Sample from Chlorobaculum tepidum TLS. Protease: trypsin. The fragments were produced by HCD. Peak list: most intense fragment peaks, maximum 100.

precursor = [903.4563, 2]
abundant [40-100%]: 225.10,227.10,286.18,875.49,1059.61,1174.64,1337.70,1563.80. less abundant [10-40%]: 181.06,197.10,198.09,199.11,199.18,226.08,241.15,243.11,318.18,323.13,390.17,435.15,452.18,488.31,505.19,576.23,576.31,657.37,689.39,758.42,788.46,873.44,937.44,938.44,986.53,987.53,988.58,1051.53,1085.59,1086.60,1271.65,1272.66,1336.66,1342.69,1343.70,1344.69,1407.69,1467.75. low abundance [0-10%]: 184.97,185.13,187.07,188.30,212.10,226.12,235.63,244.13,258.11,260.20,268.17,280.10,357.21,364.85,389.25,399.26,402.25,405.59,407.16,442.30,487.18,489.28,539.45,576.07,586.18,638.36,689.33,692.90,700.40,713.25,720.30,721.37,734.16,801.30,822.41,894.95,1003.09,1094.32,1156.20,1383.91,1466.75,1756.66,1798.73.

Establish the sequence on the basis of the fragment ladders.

Converting the precursor at m/z 903.4563 (2+) to neutral mass gives 1804.898 Da.

y ions read from the C-terminal end; the starting point is water plus a proton (19.018):
y? 402.25: +383.23 = a gap of unknown composition
y? 489.28: +87.03 = S
y? 576.31: +87.03 = S
y? 689.39: +113.08 = L/I
y? 788.46: +99.07 = V
y? 875.49: +87.03 = S
y? 988.58: +113.09 = L/I
y? 1059.61: +71.03 = A
y? 1174.64: +115.03 = D
y? 1337.70: +163.06 = Y
y? 1466.75: +129.05 = E
y? 1563.80: +97.05 = P
Beyond the last y ion, up to the whole peptide (MH+): 242.11 = a gap that fits N + Q (order open)

Partial sequence: [242.11]PEYDALSVLSS[383.23]. Any L could be I.

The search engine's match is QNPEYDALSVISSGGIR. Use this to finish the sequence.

242.11: QN, 242.102 by calculation
383.23: GGIR, 383.228 by calculation
The peptide's calculated mass is 1804.896 Da.

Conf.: confident
Fragment assignments: 225.10 b2-H2O, 226.08 b2-NH3, 243.11 b2, 323.13 b3-NH3, 390.17 int(PEY), 402.25 y4, 452.18 b4-NH3, 489.28 y5, 505.19 int(PEYD), 576.23 int(PEYDA), 576.31 y6, 689.39 y7, 788.46 y8, 801.30 b7-NH3, 875.49 y9, 894.95 prec-NH3(2+), 988.58 y10, 1059.61 y11, 1174.64 y12, 1337.70 y13, 1466.75 y14, 1563.80 y15
Further peaks fit a co-eluting peptide: TALLAGEVIDTSVM(ox)NVR (2+), giving 286.18 b3, 721.37 y6, 822.41 y7, 937.44 y8